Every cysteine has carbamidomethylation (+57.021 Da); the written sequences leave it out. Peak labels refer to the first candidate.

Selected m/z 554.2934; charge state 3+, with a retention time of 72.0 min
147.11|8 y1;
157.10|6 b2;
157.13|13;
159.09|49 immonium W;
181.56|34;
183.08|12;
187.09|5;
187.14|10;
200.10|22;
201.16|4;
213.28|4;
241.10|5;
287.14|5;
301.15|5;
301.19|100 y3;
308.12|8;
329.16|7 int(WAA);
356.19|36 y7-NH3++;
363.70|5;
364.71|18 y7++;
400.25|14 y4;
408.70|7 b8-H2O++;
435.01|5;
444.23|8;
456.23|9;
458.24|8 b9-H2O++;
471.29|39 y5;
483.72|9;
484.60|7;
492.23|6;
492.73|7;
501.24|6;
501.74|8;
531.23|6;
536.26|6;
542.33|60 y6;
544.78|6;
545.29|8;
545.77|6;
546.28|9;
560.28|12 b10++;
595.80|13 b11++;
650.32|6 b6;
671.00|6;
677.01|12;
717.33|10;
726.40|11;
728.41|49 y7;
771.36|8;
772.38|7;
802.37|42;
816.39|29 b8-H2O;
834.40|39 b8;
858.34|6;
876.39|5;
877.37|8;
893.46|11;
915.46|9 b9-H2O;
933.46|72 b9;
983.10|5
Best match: VGYKDSPSVWAAVPGK
Confidence: 99%
Other candidates: -
PTMs: none; Precursor mass error: -2.2 ppm; Explained intensity: 61%; Cleavages seen: 9 of 15; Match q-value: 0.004; Observed mass: 1659.858 Da; Specificity: one end was not made by the enzyme; Stretches of unproven order: V1-G2, Y3-S6, P7-S8, P14-G15

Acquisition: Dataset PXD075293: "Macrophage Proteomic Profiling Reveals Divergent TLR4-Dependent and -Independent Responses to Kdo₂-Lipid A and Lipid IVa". The sample was sourced from Mus musculus. Experimental condition: strain: immortalized bone-marrow-derived macrophages (iBMDM); material: cells; genotype: AOAH knockout; treatment: Pam3CSK4 priming then transfected Kdo2-lipid A (double stimulation); time: 6 h priming then 24 h transfection. The digestion used trypsin. Spectra from LTQ Orbitrap Elite, fragmentation method HCD.